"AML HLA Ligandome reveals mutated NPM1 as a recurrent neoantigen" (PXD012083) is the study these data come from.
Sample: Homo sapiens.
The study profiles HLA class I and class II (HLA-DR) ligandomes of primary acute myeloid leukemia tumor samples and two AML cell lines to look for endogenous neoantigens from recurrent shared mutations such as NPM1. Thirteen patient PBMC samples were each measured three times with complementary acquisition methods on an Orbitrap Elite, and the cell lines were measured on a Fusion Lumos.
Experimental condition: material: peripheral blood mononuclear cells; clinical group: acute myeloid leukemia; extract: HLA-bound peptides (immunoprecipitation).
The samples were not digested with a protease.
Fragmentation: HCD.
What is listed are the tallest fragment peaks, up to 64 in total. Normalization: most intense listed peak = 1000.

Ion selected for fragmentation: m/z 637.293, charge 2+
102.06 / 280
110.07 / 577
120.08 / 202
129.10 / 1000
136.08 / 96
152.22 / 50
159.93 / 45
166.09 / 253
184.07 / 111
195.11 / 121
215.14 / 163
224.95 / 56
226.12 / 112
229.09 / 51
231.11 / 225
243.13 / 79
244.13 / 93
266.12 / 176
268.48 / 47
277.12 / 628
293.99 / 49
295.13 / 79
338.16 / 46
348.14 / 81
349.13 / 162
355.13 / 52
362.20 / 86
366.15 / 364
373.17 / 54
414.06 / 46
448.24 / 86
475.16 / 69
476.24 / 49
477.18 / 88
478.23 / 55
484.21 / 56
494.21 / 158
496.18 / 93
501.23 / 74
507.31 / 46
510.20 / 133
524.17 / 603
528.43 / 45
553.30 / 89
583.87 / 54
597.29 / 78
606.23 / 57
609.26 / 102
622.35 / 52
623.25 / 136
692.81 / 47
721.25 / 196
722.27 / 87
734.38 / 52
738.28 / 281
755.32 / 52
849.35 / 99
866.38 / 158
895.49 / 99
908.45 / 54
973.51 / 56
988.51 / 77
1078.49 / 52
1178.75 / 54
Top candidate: NNHQEDKIEF [0.99]
Share of listed intensity explained: 53%
Observed mass: 1272.571 Da
Ions assigned: 166.09 y1, 295.13 y2, 229.09 b2, 366.15 b3, 494.21 b4, 623.25 b5, 738.28 b6, 866.38 b7, 277.12 y2-18, 348.14 b3-18, 349.13 b3-17, 477.18 b4-17, 606.23 b5-17, 721.25 b6-17, 849.35 b7-17, 338.16 a3, 215.14 internal IE-28, 243.13 internal IE, 244.13 internal DK, 266.12 internal HQ, 373.17 internal EDK, 501.23 internal QEDK, 510.20 internal HQED, 102.06 E immonium, 110.07 H immonium, 120.08 F immonium